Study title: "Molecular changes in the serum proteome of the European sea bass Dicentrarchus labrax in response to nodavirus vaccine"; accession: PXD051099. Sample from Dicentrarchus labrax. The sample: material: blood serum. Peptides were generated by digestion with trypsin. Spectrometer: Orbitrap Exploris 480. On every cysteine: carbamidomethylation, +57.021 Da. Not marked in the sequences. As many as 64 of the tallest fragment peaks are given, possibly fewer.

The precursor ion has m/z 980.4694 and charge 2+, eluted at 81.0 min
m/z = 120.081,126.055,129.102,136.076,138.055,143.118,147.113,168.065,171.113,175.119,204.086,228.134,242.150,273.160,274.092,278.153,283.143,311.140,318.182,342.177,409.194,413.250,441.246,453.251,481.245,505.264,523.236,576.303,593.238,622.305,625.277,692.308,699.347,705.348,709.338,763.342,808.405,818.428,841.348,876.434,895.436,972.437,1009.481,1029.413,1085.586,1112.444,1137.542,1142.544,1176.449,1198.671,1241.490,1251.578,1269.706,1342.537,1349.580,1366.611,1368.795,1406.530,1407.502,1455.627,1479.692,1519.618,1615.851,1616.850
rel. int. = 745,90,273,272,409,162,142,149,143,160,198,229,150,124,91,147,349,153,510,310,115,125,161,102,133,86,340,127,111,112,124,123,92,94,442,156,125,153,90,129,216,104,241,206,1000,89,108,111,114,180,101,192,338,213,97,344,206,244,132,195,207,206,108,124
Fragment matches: [(147.113, "y1+ +K"), (278.153, "y2+ +M"), (409.194, "y3+ +M"), (523.236, "y4+ +N"), (622.305, "y5+ +V"), (709.338, "y6+ +S"), (808.405, "y7+ +V"), (895.436, "y8+ +S"), (1009.481, "y9+ +N"), (1137.542, "y10+ +Q"), (1366.611, "y12+ +DN"), (1479.692, "y13+ +L"), (171.113, "b2+ +GI"), (318.182, "b3+ +F"), (481.245, "b4+ +Y"), (129.102, "y1-H2O+"), (692.308, "y6-NH3+"), (1349.580, "y12-NH3+"), (143.118, "a2+"), (453.251, "a4+"), (120.081, "imm. F"), (136.076, "imm. Y")]
Rank 1: GIFYLDNQNSVSVNMMK, 0.99
Share of listed intensity explained: 40%
Cleavages seen: 14 of 16
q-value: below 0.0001
Organism: Dicentrarchus labrax
Precursor neutral mass: 1958.924 Da